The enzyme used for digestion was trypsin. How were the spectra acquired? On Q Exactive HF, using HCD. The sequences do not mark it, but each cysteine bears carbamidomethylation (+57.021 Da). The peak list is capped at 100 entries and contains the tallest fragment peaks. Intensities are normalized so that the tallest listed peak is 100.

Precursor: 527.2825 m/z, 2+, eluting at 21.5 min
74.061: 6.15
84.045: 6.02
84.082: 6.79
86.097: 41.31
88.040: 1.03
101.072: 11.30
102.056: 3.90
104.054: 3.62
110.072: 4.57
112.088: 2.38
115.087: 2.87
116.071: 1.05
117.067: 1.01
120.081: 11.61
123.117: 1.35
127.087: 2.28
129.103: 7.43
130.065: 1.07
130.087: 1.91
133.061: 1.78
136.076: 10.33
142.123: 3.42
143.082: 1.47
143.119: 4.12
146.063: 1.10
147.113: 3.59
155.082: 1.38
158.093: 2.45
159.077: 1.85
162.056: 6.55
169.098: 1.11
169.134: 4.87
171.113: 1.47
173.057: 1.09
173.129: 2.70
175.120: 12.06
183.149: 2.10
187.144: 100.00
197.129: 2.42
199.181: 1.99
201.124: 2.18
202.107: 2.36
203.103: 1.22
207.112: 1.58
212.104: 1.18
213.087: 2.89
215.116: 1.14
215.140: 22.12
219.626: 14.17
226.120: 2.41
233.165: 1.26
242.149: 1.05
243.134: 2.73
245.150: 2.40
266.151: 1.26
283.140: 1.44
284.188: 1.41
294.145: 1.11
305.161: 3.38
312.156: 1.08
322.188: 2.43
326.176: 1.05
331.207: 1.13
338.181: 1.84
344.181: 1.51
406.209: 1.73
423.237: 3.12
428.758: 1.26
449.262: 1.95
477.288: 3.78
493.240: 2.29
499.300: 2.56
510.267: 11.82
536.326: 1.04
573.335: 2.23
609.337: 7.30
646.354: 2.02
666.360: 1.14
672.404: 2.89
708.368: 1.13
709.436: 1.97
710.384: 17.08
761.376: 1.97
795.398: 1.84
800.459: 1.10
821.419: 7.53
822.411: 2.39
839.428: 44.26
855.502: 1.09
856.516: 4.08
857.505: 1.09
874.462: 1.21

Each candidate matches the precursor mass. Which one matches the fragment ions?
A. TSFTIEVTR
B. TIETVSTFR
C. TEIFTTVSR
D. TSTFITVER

Candidate B, TIETVSTFR. Matches (b and y ions) = 1 for A, 9 for B, 3 for C and 1 for D.

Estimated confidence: 99%
Assignments: 187.144 is a2; 839.428 is y7; 86.097 is imm. L/I; 215.140 is b2; 710.384 is y6; 175.120 is y1; 510.267 is y4; 120.081 is imm. F; 821.419 is y7-H2O; 609.337 is y5; 74.061 is a1; 84.045 is imm. E-H2O; 102.056 is imm. E; 305.161 is y2-NH3; 423.237 is y3; 243.134 is IE internal; 173.129 is TV-CO internal; 158.093 is y1-NH3; 322.188 is y2; 197.129 is b2-H2O; 112.088 is imm. R-NH3; 493.240 is y4-NH3; 201.124 is TV internal; 406.209 is y3-NH3; 344.181 is b3